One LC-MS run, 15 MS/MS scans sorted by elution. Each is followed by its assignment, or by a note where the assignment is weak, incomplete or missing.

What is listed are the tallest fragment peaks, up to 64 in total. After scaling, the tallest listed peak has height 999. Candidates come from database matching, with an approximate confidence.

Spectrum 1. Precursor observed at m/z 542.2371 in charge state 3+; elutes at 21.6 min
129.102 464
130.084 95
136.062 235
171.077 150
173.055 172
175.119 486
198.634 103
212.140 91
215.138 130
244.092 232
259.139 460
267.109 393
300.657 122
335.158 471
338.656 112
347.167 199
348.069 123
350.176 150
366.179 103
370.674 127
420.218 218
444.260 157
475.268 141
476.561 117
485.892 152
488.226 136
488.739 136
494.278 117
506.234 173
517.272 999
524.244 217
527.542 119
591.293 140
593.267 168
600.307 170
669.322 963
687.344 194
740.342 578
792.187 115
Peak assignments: 175.12 y1 +R, 420.22 y4 +ASS, 517.27 y5 +P, 259.14 y5²⁺, 267.11 b2 +HE, 366.18 b3 +V, 524.24 b5 +SA, 600.31 y6-H3PO4, 300.66 y6-H3PO4²⁺, 687.34 y7-H3PO4, 506.23 b5-H2O, 593.27 b6-H2O
Proposed peptide: HEVSASTQST[Phospho]PASSR - 90% / HEVSASTQS[Phospho]TPASSR - 5%
Molecular formula: C61H102N21O29P | Mass error: +0.3 ppm | Bond coverage: 6 of 14 | Protein match: Spectrin beta chain, non-erythrocytic 1 (SPTBN1, Q01082)

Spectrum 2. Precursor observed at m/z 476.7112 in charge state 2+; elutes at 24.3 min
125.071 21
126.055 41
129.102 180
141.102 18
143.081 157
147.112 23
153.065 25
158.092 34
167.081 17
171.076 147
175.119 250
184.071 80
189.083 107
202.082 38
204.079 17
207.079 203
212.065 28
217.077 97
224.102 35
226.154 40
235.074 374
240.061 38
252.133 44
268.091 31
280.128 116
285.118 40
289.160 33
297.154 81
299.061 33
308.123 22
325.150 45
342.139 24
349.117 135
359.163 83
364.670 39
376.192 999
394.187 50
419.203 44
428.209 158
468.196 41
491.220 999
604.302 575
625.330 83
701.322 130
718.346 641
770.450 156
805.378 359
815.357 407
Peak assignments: 175.12 y1 +R, 252.13 y4²⁺ +QAE, 604.30 y5 +T, 718.35 y6 +N, 805.38 y7 +S, 235.07 b2 +M[Oxidation]S, 349.12 b3 +N, 158.09 y1-NH3, 701.32 y6-NH3, 394.19 y7-H2O²⁺, 171.08 b2-CH4SO, 285.12 b3-CH4SO, 207.08 a2, 468.20 p-NH3²⁺
Proposed peptide: M[Oxidation]SNTQAER - 99%
Molecular formula: C35H61N13O16S | Mass error: -0.2 ppm | Bond coverage: 5 of 7 | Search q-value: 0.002

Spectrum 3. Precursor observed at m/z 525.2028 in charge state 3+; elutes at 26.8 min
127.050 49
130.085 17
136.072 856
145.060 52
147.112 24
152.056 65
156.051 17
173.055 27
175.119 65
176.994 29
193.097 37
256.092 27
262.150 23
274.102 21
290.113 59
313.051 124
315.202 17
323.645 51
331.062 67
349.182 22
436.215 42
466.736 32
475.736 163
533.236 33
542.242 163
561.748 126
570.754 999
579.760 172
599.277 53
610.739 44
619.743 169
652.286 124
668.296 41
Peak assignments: 175.12 y1 +R, 262.15 y2 +S, 349.18 y3 +S, 436.22 y4 +S, 599.28 y5 +Y, 619.74 y11²⁺, 173.06 b2 +DG, 668.30 y6-H3PO4, 542.24 y10-H3PO4²⁺, 570.75 y11-H3PO4²⁺, 610.74 y11-H2O²⁺, 652.29 y12-H3PO4²⁺, 145.06 a2
Proposed peptide: DGYGGSRDS[Phospho]YSSSR - 75% / DGYGGS[Phospho]RDSYSSSR - 25%

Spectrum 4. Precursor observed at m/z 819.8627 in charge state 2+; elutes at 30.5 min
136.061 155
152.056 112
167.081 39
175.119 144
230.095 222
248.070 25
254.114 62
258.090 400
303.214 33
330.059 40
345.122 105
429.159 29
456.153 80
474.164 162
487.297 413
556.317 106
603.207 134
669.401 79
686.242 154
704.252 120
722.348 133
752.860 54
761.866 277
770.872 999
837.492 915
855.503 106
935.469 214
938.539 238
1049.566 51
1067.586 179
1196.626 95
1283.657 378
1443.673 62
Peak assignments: 175.12 y1 +R, 303.21 y2 +K, 487.30 y4 +PS, 935.47 y8, 258.09 b2 +PC[Carbamidomethyl], 345.12 b3 +S, 474.16 b4 +E, 603.21 b5 +E, 704.25 b6 +T, 556.32 y5-H3PO4, 669.40 y6-H3PO4, 837.49 y8-H3PO4, 938.54 y9-H3PO4, 1067.59 y10-H3PO4, 1196.63 y11-H3PO4, 1283.66 y12-H3PO4, 722.35 y13-H3PO4²⁺, 456.15 b4-H2O, 686.24 b6-H2O, 230.10 a2, 770.87 p-H3PO4²⁺, 248.07 internal C[Carbamidomethyl]S
Proposed peptide: PC[Carbamidomethyl]SEETPAIS[Phospho]PSKR - 99%
Molecular formula: C64H108N19O27PS | Mass error: -0.7 ppm | Bond coverage: 8 of 13 | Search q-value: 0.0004 | Protein match: Isoform 2 of Deoxyuridine 5'-triphosphate nucleotidohydrolase, mitochondrial (DUT, P33316-2)

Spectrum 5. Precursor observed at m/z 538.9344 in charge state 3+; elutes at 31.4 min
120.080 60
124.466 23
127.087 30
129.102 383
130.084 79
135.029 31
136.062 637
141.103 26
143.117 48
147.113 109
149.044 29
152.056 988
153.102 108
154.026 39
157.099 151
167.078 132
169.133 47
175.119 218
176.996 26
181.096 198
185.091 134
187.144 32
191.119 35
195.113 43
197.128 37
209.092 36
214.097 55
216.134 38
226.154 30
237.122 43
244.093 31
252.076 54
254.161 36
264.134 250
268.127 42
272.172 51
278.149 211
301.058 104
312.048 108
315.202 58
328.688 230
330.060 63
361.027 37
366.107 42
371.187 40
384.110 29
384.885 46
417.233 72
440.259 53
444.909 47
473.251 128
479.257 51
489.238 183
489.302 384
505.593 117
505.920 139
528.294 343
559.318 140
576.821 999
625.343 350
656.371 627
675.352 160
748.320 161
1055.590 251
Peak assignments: 175.12 y1 +R, 272.17 y2 +P, 559.32 y5 +SSI, 656.37 y6 +P, 328.69 y6²⁺, 1055.59 y10, 528.29 y10²⁺, 576.82 y11²⁺ +P, 625.34 y12²⁺ +P, 417.23 y12³⁺, 185.09 b2 +SP, 366.11 b3 +T[Phospho], 254.16 y2-H2O, 268.13 b3-H3PO4, 157.10 a2
Proposed peptide: SPT[Phospho]PPPSSKPSSIPR - 55% / S[Phospho]PTPPPSSKPSSIPR - 40%
Protein match: Transcription factor SPT20 homolog (SUPT20H, Q8NEM7)

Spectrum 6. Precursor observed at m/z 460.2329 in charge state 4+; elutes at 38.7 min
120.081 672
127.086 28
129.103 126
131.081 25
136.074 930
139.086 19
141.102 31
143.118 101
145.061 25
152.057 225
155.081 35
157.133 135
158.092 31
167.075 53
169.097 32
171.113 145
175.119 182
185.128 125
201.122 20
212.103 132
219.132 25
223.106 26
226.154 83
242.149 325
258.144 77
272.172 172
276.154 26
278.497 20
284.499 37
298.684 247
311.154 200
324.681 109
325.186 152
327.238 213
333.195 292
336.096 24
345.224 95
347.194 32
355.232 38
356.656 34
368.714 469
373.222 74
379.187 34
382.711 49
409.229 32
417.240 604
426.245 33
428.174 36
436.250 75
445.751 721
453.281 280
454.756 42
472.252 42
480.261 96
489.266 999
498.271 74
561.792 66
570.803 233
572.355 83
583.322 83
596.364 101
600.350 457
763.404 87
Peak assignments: 175.12 y1 +R, 272.17 y2 +P, 596.36 y5 +PAR, 298.68 y5²⁺, 311.15 y8³⁺ +PAS[Phospho], 226.15 b2 +KP, 453.28 b4 +NI, 600.35 b5 +F, 763.40 b6 +Y, 158.09 y1-NH3, 333.20 y6-H3PO4²⁺, 368.71 y7-H3PO4²⁺, 417.24 y8-H3PO4²⁺, 445.75 y9-H3PO4²⁺, 489.27 y10-H3PO4²⁺, 570.80 y11-H3PO4²⁺, 436.25 b4-NH3, 583.32 b5-NH3, 572.36 a5, 127.09 internal GP-CO, 141.10 internal PA-CO, 145.06 internal SG, 155.08 internal GP, 169.10 internal PA, 212.10 internal PN, 325.19 internal PNI, 336.10 internal PAS[Phospho], 472.25 internal PNIF, 120.08 immonium F, 136.07 immonium Y
Proposed peptide: KPNIFYSGPAS[Phospho]PARPR - 99%
Molecular formula: C80H125N24O24P | Mass error: -0.6 ppm | Bond coverage: 8 of 15 | Protein match: ATPase family AAA domain-containing protein 2 (ATAD2, Q6PL18)

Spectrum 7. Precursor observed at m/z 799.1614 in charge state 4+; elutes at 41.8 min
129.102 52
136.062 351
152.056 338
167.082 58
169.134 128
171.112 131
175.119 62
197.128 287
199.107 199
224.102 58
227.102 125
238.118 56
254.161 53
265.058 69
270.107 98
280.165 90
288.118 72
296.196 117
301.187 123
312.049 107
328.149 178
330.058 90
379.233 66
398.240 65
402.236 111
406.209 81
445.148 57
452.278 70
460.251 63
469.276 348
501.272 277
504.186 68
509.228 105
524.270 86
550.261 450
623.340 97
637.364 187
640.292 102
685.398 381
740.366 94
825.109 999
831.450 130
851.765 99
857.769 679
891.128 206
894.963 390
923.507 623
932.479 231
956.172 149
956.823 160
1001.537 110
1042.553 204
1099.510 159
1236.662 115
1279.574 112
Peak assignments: 175.12 y1 +R, 460.25 y4 +PTS, 685.40 y6 +PK, 857.77 y23³⁺, 956.17 y26³⁺ +PVV, 199.11 b2 +TP, 328.15 b3 +E, 524.27 b5 +PV, 623.34 b6 +V, 1236.66 y11-NH3, 171.11 a2, 296.20 internal PVV
Proposed peptide: TPEPVVPT[Phospho]APELRPSTSTDRPVTPKPTSR - 30% / TPEPVVPTAPELRPS[Phospho]TSTDRPVTPKPTSR - 20% / TPEPVVPTAPELRPSTSTDRPVT[Phospho]PKPTSR - 15% / TPEPVVPTAPELRPSTS[Phospho]TDRPVTPKPTSR - 10%

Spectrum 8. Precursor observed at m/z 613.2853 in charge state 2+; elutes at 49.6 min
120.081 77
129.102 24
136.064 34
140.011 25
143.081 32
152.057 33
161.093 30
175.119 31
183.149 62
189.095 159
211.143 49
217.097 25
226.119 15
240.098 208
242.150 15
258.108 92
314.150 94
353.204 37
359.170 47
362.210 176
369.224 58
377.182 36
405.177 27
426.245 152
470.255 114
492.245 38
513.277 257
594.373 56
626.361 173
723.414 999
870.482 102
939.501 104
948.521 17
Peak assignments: 175.12 y1 +R, 369.22 y3 +PP, 426.25 y4 +G, 513.28 y5 +S, 626.36 y6 +L, 723.41 y7 +P, 362.21 y7²⁺, 870.48 y8 +F, 353.20 y7-H2O²⁺, 939.50 y9-H3PO4, 470.26 y9-H3PO4²⁺, 258.11 b3-H3PO4, 405.18 b4-H3PO4, 161.09 a2, 183.15 internal PL-CO, 211.14 internal PL, 120.08 immonium F
Proposed peptide: STS[Phospho]FPLSGPPR - 95%
Molecular formula: C51H81N14O19P | Mass error: +1.7 ppm | Bond coverage: 7 of 10 | Protein match: Run domain Beclin-1-interacting and cysteine-rich domain-containing protein (RUBCN, Q92622)

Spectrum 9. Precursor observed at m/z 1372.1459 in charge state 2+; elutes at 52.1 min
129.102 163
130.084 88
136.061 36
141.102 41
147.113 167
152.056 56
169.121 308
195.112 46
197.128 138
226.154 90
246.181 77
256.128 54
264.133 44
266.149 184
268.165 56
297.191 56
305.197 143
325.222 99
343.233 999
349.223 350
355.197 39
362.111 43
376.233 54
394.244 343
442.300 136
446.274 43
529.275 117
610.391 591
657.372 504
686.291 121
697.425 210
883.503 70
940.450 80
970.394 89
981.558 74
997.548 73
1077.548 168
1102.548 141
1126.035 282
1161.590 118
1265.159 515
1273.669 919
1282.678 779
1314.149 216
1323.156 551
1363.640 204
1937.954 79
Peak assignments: 147.11 y1 +K, 246.18 y2 +V, 343.23 y3 +P, 442.30 y4 +V, 610.39 y6 +PA, 697.43 y7 +S, 883.50 y8 +W, 997.55 y9 +N, 1282.68 y12 +PST, 226.15 b2 +KP, 394.24 b4 +PA, 129.10 y1-H2O, 325.22 y3-H2O, 305.20 b3-H2O, 376.23 b4-H2O, 657.37 b7-H3PO4, 981.56 b10-H3PO4, 1323.16 p-H3PO4²⁺, 1363.64 p-NH3²⁺, 195.11 internal PP, 197.13 internal PV, 256.13 internal SPA, 266.15 internal PPA, 268.17 internal PAV, 355.20 internal SPAV, 362.11 internal PPS[Phospho], 686.29 internal PPS[Phospho]PVQ
Proposed peptide: KPPAPPS[Phospho]PVQSQS[Phospho]PSTNWSPAVPVK - 75% / KPPAPPS[Phospho]PVQS[Phospho]QSPSTNWSPAVPVK - 20%
Protein match: Serine/arginine repetitive matrix protein 1 (SRRM1, Q8IYB3)

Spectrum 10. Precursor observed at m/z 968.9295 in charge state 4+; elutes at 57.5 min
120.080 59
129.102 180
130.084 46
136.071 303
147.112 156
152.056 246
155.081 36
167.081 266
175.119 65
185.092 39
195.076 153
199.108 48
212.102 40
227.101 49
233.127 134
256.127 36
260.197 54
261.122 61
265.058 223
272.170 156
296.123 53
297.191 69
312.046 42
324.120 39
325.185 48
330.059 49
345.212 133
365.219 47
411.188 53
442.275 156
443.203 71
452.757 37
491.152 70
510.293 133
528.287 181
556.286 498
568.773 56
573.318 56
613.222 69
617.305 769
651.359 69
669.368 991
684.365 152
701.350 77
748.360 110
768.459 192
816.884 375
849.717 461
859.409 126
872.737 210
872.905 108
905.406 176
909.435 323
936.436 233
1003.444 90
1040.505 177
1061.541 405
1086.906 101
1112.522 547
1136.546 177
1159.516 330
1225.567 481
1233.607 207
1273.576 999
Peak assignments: 147.11 y1 +K, 260.20 y2 +L, 510.29 y4 +SY, 859.41 y7 +YAD, 748.36 y14²⁺, 816.88 y15²⁺ +H, 909.44 y17²⁺ +GQ, 1040.51 y19²⁺ +YV, 1112.52 y21²⁺ +GS, 1225.57 y23²⁺ +PE, 905.41 y25³⁺ +PS[Phospho], 443.20 b4, 556.29 b5 +L, 669.37 b6 +L, 1159.52 b10, 129.10 y1-H2O, 130.08 y1-NH3, 651.36 b6-H2O, 1061.54 b10-H3PO4, 199.11 internal PE-CO, 227.10 internal PE, 265.06 internal PS[Phospho], 491.15 internal PS[Phospho]PE, 120.08 immonium F
Proposed peptide: SFAHLLPS[Phospho]PEPS[Phospho]PEGSYVGQHSQGLGGHYADSYLK - 90%
Molecular formula: C167H244N44O59P2 | Mass error: -0.8 ppm | Bond coverage: 14 of 34 | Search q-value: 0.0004 | Protein match: Isoform 2 of Ribonucleoprotein PTB-binding 1 (RAVER1, Q8IY67-2)

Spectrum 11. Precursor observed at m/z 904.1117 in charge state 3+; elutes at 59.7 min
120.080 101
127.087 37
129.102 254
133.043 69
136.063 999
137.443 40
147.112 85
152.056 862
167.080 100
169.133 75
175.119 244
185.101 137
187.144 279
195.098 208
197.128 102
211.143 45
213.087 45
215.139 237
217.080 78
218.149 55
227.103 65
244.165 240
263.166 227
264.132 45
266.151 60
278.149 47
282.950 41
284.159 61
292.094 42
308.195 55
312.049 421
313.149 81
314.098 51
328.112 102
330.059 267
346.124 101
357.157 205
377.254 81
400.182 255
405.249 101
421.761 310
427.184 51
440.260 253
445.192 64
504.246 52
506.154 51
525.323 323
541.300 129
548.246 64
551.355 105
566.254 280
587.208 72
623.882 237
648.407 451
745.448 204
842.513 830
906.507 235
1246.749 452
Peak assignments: 147.11 y1 +K, 244.17 y2 +P, 551.36 y5 +PPL, 648.41 y6 +P, 842.51 y8 +PP, 421.76 y8²⁺, 1246.75 y12, 623.88 y12²⁺, 217.08 b2 +ES, 346.12 b3 +E, 445.19 b4 +V, 129.10 y1-H2O, 906.51 y18-H3PO4²⁺, 328.11 b3-H2O, 427.18 b4-H2O, 587.21 b5-H2O, 308.20 internal PPL, 313.15 internal PTN, 357.16 internal VC[Carbamidomethyl]P, 405.25 internal PPPL, 133.04 immonium C(cam)
Proposed peptide: ESEVC[Carbamidomethyl]PVPTNS[Phospho]PSPPPLPPPPPLPK - 60% / ESEVC[Carbamidomethyl]PVPTNSPS[Phospho]PPPLPPPPPLPK - 25% / ESEVC[Carbamidomethyl]PVPT[Phospho]NSPSPPPLPPPPPLPK - 10%
Protein match: Zinc finger and BTB domain-containing protein 21 (ZBTB21, Q9ULJ3)

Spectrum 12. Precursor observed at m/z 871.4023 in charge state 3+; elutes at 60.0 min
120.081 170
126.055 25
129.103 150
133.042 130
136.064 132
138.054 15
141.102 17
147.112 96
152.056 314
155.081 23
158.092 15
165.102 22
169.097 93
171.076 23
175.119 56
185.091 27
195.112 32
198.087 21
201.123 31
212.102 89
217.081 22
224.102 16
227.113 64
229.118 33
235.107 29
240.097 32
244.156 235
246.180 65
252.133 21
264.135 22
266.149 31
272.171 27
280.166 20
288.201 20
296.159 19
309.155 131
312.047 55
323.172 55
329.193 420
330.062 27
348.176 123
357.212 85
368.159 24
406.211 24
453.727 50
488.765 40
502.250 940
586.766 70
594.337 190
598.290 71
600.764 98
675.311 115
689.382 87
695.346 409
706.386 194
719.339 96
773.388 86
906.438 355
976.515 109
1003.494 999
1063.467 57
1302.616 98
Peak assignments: 175.12 y1 +R, 272.17 y2 +P, 329.19 y3 +G, 165.10 y3²⁺, 598.29 y6 +GPD, 695.35 y7 +P, 348.18 y7²⁺, 906.44 y9 +PN, 453.73 y9²⁺, 1003.49 y10 +P, 502.25 y10²⁺, 1302.62 b12, 158.09 y1-NH3, 227.11 b2-NH3, 594.34 b6-H3PO4, 976.52 b10-H3PO4, 488.77 b10-H3PO4²⁺, 141.10 internal PA-CO, 155.08 internal PG, 169.10 internal PA, 195.11 internal PP, 201.12 internal DI-CO, 212.10 internal PN, 229.12 internal DI, 252.13 internal PGP, 309.16 internal PPN, 120.08 immonium F, 133.04 immonium C(cam)
Proposed peptide: SRPALS[Phospho]PLGDIDFC[Carbamidomethyl]PPNPGPDGPR - 85% / S[Phospho]RPALSPLGDIDFC[Carbamidomethyl]PPNPGPDGPR - 5%
Molecular formula: C110H171N32O38PS | Mass error: -1.5 ppm | Bond coverage: 8 of 23 | Protein match: Proline-rich protein 12 (PRR12, Q9ULL5)

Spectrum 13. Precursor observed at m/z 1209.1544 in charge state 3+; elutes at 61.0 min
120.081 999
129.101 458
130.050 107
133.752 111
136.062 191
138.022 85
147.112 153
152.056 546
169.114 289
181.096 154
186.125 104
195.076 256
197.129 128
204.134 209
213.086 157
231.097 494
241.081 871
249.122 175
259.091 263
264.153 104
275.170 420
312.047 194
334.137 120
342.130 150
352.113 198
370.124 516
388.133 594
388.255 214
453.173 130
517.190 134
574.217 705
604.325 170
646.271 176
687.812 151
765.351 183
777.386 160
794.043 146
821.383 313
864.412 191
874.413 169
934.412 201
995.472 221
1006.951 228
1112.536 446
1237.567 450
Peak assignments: 147.11 y1 +K, 204.13 y2 +G, 275.17 y3 +A, 388.26 y4 +L, 604.33 y6 +SE, 864.41 y8 +ME, 995.47 y9 +M, 1237.57 y11 +LE, 687.81 y12²⁺ +H, 259.09 b2 +EE, 388.13 b3 +E, 129.10 y1-H2O, 821.38 y15-H3PO4²⁺, 1006.95 y19-H3PO4²⁺, 241.08 b2-H2O, 370.12 b3-H2O, 517.19 b4-H2O, 574.22 b5-H2O, 231.10 a2, 334.14 internal EFG, 120.08 immonium F
Proposed peptide: EEEFGVDDSYSEQGAQDS[Phospho]PTHLEMMESELAGK - 85%
Molecular formula: C147H222N37O64PS2 | Mass error: -0.5 ppm | Bond coverage: 11 of 31 | Protein match: A-kinase anchor protein 9 (AKAP9, Q99996)

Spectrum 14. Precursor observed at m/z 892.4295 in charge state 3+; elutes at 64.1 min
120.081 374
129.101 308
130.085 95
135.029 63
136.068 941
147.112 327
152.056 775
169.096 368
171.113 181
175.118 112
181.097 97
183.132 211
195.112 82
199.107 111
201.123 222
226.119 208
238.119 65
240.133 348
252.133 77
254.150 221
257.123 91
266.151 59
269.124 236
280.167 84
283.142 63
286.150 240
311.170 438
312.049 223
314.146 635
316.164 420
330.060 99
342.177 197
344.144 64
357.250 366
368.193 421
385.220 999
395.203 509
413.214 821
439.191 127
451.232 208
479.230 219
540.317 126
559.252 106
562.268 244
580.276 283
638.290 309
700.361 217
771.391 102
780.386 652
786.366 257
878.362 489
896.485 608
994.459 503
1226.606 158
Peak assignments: 147.11 y1 +K, 357.25 y3 +PI, 638.29 y6 +GGS[Phospho], 994.46 y9 +VQE, 257.12 b4, 314.15 b5 +G, 413.21 b6 +V, 129.10 y1-H2O, 130.09 y1-NH3, 540.32 y6-H3PO4, 878.36 y8-NH3, 439.19 y8-H2O²⁺, 896.49 y9-H3PO4, 395.20 b6-H2O, 286.15 a5, 385.22 a6, 254.15 internal GVP, 316.16 internal PAF, 479.23 internal PAFY, 580.28 internal PAFYT, 120.08 immonium F
Proposed peptide: AGGAGVPAFYTPTGYGTLVQEGGS[Phospho]PIK - 90%
Molecular formula: C118H180N29O40P | Mass error: -0.5 ppm | Bond coverage: 7 of 26 | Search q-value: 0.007 | Protein match: Succinyl-CoA:3-ketoacid coenzyme A transferase 1, mitochondrial (OXCT1, P55809)

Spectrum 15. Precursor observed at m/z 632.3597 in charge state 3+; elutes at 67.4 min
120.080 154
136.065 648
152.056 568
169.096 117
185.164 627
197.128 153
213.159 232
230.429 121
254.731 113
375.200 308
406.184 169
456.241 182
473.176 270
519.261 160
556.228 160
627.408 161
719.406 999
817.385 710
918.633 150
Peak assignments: 817.39 y7, 213.16 b2 +IV, 627.41 b6, 719.41 y7-H3PO4, 185.16 a2, 169.10 internal PA, 197.13 internal VP, 473.18 internal PPPT[Phospho]
Proposed peptide: IVLTSLPALAVPPPT[Phospho]PTK - 40% / IVLTSLPALAVPPPTPT[Phospho]K - 20%

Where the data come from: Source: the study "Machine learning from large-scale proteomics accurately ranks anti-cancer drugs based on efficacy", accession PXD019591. This sample is of Homo sapiens origin. Sample conditions: material: cancer cell line. Cleaved with trypsin. MS/MS acquired on Q Exactive Plus.